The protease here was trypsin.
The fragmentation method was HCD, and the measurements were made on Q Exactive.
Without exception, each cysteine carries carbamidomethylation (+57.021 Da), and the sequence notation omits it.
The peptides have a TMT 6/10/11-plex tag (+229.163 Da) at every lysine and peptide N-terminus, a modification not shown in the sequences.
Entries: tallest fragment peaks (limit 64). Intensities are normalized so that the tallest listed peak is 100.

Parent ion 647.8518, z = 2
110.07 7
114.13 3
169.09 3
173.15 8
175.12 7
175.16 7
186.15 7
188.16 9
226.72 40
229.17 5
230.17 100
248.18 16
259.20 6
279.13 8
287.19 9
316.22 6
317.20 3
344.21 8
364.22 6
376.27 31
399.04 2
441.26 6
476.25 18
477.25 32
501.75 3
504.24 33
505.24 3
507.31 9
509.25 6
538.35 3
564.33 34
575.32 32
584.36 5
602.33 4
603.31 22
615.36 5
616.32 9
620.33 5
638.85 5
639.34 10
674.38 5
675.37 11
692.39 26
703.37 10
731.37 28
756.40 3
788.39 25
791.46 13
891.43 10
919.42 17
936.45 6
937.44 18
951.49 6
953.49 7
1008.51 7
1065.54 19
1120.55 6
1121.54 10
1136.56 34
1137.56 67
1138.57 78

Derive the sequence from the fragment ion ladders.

The precursor's neutral mass is 1293.689 Da, given m/z 647.8518 and charge 2+.

y ions: C-terminus first, starting mass water plus a proton (19.018):
y1 376.27: +357.25 = K(+229.16)
y2 507.31: +131.04 = M
y3 564.33: +57.02 = G
y4 692.39: +128.06 = Q
y5 791.46: +99.07 = V
y6 951.49: +160.03 = C(+57.02)
y7 1008.51: +57.02 = G
What is left from the last y ion to MH+: 286.19 = G with the terminal +229.16

The b series goes from the N-terminus, and its starting value is a proton (1.007):
b1 287.19: +286.18 = G with the terminal +229.16
b2 344.21: +57.02 = G
b3 504.24: +160.03 = C(+57.02)
b4 603.31: +99.07 = V
b5 731.37: +128.06 = Q
b6 788.39: +57.02 = G
b7 919.42: +131.03 = M
Remainder from the last b ion to MH+ minus water: 357.27 = K(+229.16)

The matching peptide is GGCVQGMK; 1293.694 Da is its calculated mass.

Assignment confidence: secure
Labelled peaks: 230.17 -> cleaved tag, 259.20 -> a1+, 287.19 -> b1+, 316.22 -> a2+, 344.21 -> b2+, 376.27 -> y1+, 476.25 -> y6++, 504.24 -> b3+, 505.24 -> b3+ isotope, 507.31 -> y2+, 564.33 -> y3+, 575.32 -> a4+, 603.31 -> b4+, 638.85 -> parent-H2O++, 639.34 -> parent-NH3++, 674.38 -> y4-H2O+, 675.37 -> y4-NH3+, 692.39 -> y4+, 703.37 -> a5+, 731.37 -> b5+, 788.39 -> b6+, 791.46 -> y5+, 891.43 -> a7+, 919.42 -> b7+, 951.49 -> y6+, 1008.51 -> y7+